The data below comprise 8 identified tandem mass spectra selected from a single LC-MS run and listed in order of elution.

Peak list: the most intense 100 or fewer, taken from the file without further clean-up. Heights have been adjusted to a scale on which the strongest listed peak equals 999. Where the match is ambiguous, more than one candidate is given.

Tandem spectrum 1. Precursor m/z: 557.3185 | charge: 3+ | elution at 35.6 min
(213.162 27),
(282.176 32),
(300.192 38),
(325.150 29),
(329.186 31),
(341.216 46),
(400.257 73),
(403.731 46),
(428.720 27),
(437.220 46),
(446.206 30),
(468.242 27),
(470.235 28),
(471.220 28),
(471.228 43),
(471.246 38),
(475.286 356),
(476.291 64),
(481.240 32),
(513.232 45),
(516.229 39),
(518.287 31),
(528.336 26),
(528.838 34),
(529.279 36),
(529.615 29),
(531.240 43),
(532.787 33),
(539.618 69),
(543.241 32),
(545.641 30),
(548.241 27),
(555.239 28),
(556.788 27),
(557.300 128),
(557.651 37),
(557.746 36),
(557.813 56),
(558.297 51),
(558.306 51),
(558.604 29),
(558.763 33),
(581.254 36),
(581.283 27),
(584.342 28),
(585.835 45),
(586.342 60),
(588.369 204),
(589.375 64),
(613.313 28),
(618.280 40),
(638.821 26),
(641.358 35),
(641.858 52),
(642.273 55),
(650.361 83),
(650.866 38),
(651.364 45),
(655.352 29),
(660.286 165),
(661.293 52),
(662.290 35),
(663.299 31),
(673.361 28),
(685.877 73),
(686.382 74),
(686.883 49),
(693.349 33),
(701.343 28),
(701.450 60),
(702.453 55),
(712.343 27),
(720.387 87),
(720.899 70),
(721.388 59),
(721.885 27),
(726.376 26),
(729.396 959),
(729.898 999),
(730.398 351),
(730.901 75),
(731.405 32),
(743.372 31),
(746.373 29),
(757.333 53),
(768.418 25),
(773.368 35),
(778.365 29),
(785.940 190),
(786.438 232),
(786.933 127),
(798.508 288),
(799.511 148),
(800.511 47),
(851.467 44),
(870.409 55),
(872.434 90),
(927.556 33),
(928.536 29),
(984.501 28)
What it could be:
1. VLSAEDKEPLIGATVK, probability 0.99
PTMs: none
Elemental formula: C74H128N18O25
Explained intensity: 67%
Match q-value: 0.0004
Interpreted peaks:
y5 475.286
y6 588.369
y7 701.450
y8 798.508
y9 927.556
y10++ 528.336
y11++ 585.835
y12++ 650.361
y13++ 685.877
y14++ 729.396
y15++ 785.940
b2 213.162
b3 300.192
b8 872.434
y4-H2O 400.257
y12-H2O++ 641.358
y12-NH3++ 641.858
y14-H2O++ 720.387
b3-H2O 282.176
b7-NH3 726.376
b10-H2O++ 532.787
y5 M+1 476.291
y11++ M+1 586.342
y6 M+1 589.375
y12++ M+1 650.866
y12++ M+2 651.364
y13++ M+1 686.382
y13++ M+2 686.883
y7 M+1 702.453
y14++ M+1 729.898
y14++ M+2 730.398
y14++ M+3 730.901
y15++ M+1 786.438
y15++ M+2 786.933
y8 M+1 799.511
y8 M+2 800.511

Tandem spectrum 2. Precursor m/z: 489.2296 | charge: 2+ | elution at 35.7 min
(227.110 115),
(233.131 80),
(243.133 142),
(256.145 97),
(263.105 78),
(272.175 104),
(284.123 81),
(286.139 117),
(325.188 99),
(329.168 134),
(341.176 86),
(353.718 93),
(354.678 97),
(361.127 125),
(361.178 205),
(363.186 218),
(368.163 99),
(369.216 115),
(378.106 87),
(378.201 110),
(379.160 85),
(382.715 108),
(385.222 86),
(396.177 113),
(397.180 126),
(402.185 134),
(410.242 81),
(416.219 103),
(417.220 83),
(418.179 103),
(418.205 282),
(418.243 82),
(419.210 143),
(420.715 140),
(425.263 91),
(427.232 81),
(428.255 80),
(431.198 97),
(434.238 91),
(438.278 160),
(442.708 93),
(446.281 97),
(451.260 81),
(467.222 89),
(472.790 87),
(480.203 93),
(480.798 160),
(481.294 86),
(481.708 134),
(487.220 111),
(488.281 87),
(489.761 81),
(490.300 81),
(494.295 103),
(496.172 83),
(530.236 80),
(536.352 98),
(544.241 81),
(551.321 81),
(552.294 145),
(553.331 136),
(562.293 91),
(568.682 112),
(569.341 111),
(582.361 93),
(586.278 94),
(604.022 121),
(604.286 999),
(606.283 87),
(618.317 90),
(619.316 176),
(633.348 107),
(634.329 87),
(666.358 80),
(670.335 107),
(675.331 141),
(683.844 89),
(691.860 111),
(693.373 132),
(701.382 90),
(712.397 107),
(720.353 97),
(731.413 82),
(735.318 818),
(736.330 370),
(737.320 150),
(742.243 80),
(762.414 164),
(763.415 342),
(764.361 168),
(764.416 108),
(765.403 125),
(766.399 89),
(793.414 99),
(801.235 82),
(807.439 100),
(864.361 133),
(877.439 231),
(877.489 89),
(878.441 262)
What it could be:
1. IEMWGEGR, probability 0.98
PTMs: none
Elemental formula: C42H64N12O13S
Explained intensity: 22%
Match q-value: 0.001
Interpreted peaks:
y3 361.178
y4 418.205
y5 604.286
y6 735.318
y6++ 368.163
y7 864.361
b2 243.133
y5-H2O 586.278
y4 M+1 419.210

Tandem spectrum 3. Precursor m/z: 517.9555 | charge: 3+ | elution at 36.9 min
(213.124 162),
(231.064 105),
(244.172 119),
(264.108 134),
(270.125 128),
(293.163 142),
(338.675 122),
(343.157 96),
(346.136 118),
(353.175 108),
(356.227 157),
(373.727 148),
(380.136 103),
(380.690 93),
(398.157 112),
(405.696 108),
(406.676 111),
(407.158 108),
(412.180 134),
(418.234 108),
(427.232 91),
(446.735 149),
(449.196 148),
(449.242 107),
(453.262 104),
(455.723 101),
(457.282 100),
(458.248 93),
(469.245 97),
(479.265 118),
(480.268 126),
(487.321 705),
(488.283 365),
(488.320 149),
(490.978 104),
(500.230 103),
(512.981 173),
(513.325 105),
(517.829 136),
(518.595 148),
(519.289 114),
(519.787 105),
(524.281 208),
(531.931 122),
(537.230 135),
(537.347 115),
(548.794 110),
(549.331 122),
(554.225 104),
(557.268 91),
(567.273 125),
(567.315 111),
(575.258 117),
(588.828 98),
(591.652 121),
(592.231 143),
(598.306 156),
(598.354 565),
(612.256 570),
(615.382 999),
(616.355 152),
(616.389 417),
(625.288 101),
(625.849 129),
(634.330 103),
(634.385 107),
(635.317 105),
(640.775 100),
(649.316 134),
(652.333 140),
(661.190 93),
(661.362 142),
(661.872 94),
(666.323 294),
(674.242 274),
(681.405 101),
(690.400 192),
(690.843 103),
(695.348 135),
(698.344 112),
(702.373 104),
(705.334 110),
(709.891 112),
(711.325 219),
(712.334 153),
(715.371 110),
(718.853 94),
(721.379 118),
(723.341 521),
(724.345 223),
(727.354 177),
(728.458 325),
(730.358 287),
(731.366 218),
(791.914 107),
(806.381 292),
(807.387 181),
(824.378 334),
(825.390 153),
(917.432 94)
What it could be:
1. GDLGHSVGTIQIQVK, probability 0.99
PTMs: none
Elemental formula: C67H114N20O22
Explained intensity: 35%
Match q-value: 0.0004
Interpreted peaks:
y4 487.321
y5 615.382
y6 728.458
y13++ 690.400
b4 343.157
b7 666.323
b8 723.341
b9 824.378
b10++ 469.245
y5-NH3 598.354
y6-NH3++ 356.227
y13-H2O++ 681.405
b8-H2O 705.334
b8-H2O++ 353.175
b9-H2O 806.381
a8 695.348
y5 M+1 616.389
b8 M+1 724.345
b9-H2O M+1 807.387

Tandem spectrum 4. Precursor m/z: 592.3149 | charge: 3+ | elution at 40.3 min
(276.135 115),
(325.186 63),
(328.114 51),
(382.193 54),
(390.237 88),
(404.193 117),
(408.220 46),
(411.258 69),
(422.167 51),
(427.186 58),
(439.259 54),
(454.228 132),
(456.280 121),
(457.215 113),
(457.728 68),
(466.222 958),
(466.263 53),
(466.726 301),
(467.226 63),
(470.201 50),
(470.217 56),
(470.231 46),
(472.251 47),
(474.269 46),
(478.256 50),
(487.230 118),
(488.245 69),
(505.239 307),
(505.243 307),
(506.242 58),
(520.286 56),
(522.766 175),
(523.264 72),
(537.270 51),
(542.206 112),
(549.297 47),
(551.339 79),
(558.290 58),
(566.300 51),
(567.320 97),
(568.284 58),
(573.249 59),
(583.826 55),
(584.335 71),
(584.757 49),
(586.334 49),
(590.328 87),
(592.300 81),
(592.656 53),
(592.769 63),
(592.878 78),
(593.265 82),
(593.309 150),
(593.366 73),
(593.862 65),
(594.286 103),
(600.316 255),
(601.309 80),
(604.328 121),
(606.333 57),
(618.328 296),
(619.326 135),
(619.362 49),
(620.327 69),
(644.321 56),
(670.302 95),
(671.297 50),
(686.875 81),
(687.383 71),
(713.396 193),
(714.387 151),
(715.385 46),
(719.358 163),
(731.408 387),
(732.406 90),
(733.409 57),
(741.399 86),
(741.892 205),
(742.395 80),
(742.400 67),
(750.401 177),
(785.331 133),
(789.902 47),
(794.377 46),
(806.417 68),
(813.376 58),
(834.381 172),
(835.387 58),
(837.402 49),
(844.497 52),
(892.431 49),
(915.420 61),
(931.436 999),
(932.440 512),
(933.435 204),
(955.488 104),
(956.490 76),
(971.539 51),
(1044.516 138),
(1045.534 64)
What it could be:
1. FQQTLILPDDVDKDK, probability 0.99
PTMs: none
Elemental formula: C79H127N19O27
Explained intensity: 66%
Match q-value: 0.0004
Interpreted peaks:
y3 390.237
y5 604.328
y6 719.358
y7 834.381
y8 931.436
y8++ 466.222
y9 1044.516
y9++ 522.766
y13++ 750.401
b2 276.135
b3 404.193
b4 505.239
b5 618.328
b6 731.408
b7 844.497
y8-H2O++ 457.215
y13-H2O++ 741.399
y13-NH3++ 741.892
b4-H2O 487.230
b5-H2O 600.316
b6-H2O 713.396
b6-NH3 714.387
a5 590.328
internal PDD 328.114
internal ILPD 439.259
internal QTLI 456.280
internal PDDVD 542.206
internal PDDVDK 670.302
y8++ M+1 466.726
y8++ M+2 467.226
b4 M+1 506.242
y9++ M+1 523.264
b5 M+1 619.326
b5 M+2 620.327
b6-NH3 M+1 715.385
b6 M+1 732.406
b6 M+2 733.409
y13-NH3++ M+1 742.395
y13-NH3++ M+1 742.400
y7 M+1 835.387
y8 M+1 932.440
y8 M+2 933.435

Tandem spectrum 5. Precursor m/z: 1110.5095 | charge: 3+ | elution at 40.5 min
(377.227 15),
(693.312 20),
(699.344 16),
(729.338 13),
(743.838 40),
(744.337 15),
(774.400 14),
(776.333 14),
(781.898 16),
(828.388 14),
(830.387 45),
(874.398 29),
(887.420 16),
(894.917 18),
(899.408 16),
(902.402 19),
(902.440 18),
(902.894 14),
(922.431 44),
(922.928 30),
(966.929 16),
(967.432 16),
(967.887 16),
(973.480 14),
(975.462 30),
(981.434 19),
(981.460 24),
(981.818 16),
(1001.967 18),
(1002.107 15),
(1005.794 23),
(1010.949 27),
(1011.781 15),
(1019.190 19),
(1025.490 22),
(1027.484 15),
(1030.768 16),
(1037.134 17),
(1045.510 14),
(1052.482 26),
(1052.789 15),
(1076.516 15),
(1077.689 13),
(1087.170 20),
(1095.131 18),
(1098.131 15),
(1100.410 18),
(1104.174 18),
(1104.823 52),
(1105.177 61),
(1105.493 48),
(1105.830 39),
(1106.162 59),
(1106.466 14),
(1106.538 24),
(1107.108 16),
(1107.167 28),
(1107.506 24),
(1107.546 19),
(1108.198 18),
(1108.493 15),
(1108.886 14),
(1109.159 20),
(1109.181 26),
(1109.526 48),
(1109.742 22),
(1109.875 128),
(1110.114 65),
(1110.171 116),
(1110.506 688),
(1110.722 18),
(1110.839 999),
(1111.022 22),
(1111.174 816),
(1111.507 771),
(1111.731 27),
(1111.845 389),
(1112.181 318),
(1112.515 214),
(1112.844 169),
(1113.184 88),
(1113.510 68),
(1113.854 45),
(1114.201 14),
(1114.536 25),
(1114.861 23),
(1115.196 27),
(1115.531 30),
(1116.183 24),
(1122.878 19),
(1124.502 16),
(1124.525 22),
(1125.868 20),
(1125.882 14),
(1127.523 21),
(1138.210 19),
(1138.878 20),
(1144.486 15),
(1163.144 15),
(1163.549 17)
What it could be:
1. KSDSDPVTPENTNTPYGESPVSQAEGAYFNK, probability 0.90
PTMs: none
Elemental formula: C143H213N37O55
Explained intensity: 54%
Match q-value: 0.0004
Interpreted peaks:
y6 699.344
y7 828.388
y9 1027.484
y17++ 922.431
b7 729.338
b8 830.387
b13++ 693.312
b14++ 743.838
b17++ 902.402
b18++ 966.929
b21++ 1108.493
precursor-NH3+++ 1104.823
precursor+++ 1110.506
b14++ M+1 744.337
y17++ M+1 922.928
b18++ M+1 967.432
precursor+++ M+1 1110.839
precursor+++ M+2 1111.174
precursor+++ M+3 1111.507

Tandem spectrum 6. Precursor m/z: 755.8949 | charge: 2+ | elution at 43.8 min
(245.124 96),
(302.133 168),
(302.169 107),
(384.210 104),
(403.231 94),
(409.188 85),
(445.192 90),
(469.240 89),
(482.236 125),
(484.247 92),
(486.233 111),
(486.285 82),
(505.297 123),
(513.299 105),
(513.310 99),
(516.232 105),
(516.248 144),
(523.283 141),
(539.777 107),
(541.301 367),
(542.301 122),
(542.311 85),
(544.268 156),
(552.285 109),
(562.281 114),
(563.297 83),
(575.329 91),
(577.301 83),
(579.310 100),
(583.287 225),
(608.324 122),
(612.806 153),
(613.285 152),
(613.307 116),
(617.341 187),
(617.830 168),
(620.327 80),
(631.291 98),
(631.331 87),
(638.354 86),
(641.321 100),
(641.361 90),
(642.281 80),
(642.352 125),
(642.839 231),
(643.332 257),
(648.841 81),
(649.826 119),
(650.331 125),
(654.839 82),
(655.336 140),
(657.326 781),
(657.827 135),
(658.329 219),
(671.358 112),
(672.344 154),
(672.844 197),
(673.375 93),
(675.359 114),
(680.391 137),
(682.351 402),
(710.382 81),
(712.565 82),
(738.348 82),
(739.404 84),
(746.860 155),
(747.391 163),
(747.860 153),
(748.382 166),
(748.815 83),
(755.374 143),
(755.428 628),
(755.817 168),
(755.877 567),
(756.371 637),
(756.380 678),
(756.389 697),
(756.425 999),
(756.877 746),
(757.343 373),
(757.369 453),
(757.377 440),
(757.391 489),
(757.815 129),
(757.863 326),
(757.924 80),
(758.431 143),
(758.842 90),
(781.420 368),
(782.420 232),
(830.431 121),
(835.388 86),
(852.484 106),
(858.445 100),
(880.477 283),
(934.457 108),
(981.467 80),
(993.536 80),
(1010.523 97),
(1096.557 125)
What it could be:
1. SVDLSEVVVTGSYR, probability 0.99
PTMs: none
Elemental formula: C65H107N17O24
Explained intensity: 12%
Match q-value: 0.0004
Interpreted peaks:
y4 482.236
y5 583.287
y6 682.351
y7 781.420
y8 880.477
y10 1096.557
b3 302.133
b6 631.291
y10-H2O++ 539.777
b5-H2O 484.247
b6-H2O 613.285
y7 M+1 782.420

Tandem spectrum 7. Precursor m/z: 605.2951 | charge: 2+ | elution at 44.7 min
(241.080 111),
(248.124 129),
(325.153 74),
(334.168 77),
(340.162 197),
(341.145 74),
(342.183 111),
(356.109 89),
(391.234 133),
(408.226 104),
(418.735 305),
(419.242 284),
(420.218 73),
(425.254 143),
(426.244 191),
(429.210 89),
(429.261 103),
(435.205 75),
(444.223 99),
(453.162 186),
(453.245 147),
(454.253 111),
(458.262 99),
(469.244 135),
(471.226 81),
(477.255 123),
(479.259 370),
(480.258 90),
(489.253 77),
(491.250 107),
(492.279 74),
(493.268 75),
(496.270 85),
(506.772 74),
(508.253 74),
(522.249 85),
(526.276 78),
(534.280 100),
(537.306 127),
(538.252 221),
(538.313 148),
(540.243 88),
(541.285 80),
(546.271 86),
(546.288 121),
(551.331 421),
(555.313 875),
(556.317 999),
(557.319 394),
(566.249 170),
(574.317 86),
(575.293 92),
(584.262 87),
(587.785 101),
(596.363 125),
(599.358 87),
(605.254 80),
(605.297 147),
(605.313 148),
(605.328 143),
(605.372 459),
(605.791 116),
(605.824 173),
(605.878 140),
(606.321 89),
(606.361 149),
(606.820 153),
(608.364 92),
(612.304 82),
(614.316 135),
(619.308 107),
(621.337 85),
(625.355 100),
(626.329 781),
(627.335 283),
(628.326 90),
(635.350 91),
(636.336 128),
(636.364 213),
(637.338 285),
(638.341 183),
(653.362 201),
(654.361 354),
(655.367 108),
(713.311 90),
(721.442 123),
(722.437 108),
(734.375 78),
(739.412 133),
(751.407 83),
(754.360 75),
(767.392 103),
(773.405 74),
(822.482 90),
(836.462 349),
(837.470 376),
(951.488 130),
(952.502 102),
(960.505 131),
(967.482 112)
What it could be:
1. EEDPIFAFNK, probability 0.99
PTMs: none
Elemental formula: C56H80N12O18
Explained intensity: 23%
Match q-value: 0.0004
Protein: Orotidine 5'-phosphate decarboxylase (pyrF, A0AA95HK84)
Interpreted peaks:
y3 408.226
y4 479.259
y5 626.329
y6 739.412
y7 836.462
y7++ 418.735
y8 951.488
b5 584.262
b2-H2O 241.080
b3-H2O 356.109
b4-H2O 453.162
b5-H2O 566.249
b6-H2O 713.311
y4 M+1 480.258
y5 M+1 627.335
y7 M+1 837.470

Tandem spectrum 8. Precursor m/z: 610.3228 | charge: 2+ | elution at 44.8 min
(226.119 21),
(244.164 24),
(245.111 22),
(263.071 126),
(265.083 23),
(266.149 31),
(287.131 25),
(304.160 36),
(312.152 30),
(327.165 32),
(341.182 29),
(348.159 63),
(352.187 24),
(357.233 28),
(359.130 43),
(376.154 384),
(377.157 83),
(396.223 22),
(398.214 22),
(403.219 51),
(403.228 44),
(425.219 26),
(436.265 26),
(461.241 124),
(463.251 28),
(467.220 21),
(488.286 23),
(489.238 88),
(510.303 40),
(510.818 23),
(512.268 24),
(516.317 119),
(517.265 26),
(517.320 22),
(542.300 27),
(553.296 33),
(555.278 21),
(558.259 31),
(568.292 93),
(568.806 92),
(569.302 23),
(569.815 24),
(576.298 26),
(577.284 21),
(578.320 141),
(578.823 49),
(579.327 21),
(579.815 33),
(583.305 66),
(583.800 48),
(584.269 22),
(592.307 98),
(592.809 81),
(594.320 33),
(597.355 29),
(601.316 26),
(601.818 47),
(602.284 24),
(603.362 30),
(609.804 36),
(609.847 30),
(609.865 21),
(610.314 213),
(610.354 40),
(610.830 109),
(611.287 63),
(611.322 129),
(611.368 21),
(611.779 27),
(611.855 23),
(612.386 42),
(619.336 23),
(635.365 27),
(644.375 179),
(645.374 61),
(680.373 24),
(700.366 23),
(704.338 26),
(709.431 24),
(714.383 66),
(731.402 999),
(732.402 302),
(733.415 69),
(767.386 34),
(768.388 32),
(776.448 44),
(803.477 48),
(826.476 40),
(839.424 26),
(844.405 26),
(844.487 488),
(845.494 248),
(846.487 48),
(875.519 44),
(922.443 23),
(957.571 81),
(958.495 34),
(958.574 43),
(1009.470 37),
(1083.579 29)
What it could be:
1. M[+15.9949]DLISQIVER, probability 0.99
PTMs: oxidation on M1
Elemental formula: C51H90N14O18S
Explained intensity: 59%
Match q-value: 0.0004
Protein: Phosphate acetyltransferase (pta, A0AAP2H308)
Interpreted peaks:
y2 304.160
y3 403.228
y4 516.317
y5 644.375
y6 731.402
y7 844.487
y8 957.571
b2 263.071
b3 376.154
b4 489.238
b6 704.338
y2-NH3 287.131
y6-NH3 714.383
y7-H2O 826.476
b5-CH4SO 512.268
b5-H2O 558.259
a3 348.159
a4 461.241
precursor-CH4SO++ 578.320
precursor-H2O++ 601.316
precursor-NH3++ 601.818
b3 M+1 377.157
y4 M+1 517.320
precursor-CH4SO++ M+1 578.823
precursor-CH4SO++ M+2 579.327
y5 M+1 645.374
y6 M+1 732.402
y7 M+1 845.494
y8 M+1 958.574

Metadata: The material is from Phocaeicola dorei CL02T00C15. The study asks how Bacteroides species change Clostridioides difficile toxin expression in mixed biofilms. Proteomics compares Phocaeicola (Bacteroides) dorei biofilms grown alone with biofilms co-cultured with C. difficile, three biological replicates each. Experimental condition: strain: CL02T00C15; medium: SAB+ broth. Protease used: trypsin. MS used: timsTOF Pro.